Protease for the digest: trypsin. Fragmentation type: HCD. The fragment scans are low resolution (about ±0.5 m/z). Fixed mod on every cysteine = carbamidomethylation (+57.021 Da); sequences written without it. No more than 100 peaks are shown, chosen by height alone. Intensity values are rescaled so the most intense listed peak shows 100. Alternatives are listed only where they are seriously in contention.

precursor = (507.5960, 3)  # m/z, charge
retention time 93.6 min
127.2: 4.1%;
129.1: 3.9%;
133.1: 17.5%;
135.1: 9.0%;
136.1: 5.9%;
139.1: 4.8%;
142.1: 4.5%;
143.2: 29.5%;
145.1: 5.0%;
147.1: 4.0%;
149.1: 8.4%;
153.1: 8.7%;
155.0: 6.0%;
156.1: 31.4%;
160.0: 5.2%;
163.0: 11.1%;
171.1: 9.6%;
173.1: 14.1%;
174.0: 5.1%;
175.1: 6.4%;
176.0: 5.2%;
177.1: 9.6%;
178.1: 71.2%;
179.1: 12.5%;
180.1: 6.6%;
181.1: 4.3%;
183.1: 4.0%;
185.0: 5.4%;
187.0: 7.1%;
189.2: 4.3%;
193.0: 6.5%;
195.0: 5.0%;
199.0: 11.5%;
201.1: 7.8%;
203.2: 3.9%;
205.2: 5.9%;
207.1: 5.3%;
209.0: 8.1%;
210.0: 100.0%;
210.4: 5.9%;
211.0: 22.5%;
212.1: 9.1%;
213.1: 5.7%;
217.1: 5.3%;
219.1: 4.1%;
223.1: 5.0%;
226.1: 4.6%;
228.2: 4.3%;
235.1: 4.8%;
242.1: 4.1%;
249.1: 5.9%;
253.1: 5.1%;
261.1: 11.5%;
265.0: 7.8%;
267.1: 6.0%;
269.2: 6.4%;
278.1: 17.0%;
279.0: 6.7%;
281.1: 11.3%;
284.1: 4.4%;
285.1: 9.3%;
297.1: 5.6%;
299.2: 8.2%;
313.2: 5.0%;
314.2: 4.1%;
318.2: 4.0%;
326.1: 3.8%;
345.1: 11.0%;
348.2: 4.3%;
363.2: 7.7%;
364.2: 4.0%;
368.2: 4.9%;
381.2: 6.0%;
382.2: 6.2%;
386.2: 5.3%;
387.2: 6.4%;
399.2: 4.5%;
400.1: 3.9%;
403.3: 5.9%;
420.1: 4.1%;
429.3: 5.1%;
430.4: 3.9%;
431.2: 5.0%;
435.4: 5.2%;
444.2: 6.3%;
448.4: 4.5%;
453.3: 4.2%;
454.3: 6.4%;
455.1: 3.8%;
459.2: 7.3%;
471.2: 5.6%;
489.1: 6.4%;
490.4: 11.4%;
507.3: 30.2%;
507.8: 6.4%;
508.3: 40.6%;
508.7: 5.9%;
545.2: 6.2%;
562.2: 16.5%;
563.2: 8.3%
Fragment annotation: y1 +H = 156.1, y2 +E = 285.1, y3 +N = 399.2, y4 +Y = 562.2, b2 +GI = 171.1, b3 +Q = 299.2, b4 +S = 386.2, b2-18 = 153.1, b3-18 = 281.1, a2 or y2^2 = 143.2
Potential peptides:
#1 GIQSFLLSIYNEH (prob. 0.99)
Mods: none
Chemical formula: C70H105N17O21
Monoisotopic mass: 1519.7671 Da
Precursor mass error: -0.6 ppm
Explained intensity: 14%
Backbone bonds with an ion: 7 of 12
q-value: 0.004
Precursor neutral mass: 1519.766 Da